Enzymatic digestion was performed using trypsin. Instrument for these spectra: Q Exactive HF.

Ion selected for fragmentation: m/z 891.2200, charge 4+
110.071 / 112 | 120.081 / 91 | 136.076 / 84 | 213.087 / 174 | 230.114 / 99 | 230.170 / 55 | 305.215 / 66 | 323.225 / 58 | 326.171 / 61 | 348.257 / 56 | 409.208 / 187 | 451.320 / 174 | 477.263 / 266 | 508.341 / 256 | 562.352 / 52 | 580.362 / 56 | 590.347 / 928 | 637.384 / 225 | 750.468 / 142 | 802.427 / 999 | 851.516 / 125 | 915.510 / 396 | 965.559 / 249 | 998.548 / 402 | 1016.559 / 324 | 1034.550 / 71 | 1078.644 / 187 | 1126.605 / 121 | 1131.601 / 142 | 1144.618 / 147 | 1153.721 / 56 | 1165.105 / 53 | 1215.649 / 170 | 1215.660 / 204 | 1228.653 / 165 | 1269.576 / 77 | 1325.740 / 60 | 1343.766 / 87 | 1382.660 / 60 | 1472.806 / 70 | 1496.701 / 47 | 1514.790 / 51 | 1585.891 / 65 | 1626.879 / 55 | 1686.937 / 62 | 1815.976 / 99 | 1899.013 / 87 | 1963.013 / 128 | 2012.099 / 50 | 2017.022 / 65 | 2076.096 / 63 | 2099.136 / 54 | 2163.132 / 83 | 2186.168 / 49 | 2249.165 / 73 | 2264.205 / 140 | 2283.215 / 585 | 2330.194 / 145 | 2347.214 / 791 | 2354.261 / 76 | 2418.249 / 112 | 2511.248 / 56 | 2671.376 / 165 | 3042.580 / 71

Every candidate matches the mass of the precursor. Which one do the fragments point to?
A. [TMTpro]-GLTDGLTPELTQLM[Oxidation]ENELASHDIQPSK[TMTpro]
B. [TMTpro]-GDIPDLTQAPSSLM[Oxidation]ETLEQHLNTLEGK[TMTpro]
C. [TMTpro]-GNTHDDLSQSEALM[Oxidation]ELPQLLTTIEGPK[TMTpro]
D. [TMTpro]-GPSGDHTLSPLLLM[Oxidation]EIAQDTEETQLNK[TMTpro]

The answer is B, [TMTpro]-GDIPDLTQAPSSLM[Oxidation]ETLEQHLNTLEGK[TMTpro]. Matched b and y fragment ions: 3 for A, 24 for B, 1 for C and 1 for D.

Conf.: 99%
Peak labels:
imm. H 110.071
int(PD) 213.087
int(TQ) 230.114
cleaved tag 305.215
int(DIP) 326.171
y1+ 451.320
b2+ 477.263
y2+ 508.341
a3+ 562.352
b3+ 590.347
y3+ 637.384
y4+ 750.468
b5+ 802.427
y5+ 851.516
b6+ 915.510
y6+ 965.559
b7-H2O+ 998.548
b7+ 1016.559
y7+ 1078.644
b8-H2O+ 1126.605
b8+ 1144.618
y18-H2O++ 1165.105
b9+ 1215.649
y9-H2O+ 1325.740
y9+ 1343.766
y10+ 1472.806
y11+ 1585.891
y12+ 1686.937
y13+ 1815.976
y14-CH4SO+ 1899.013
y14+ 1963.013
y15-CH4SO+ 2012.099
y15+ 2076.096
y16-CH4SO+ 2099.136
y16+ 2163.132
y17-CH4SO+ 2186.168
y18-CH4SO+ 2283.215
y18-NH3+ 2330.194
y18+ 2347.214
y19-CH4SO+ 2354.261
y19+ 2418.249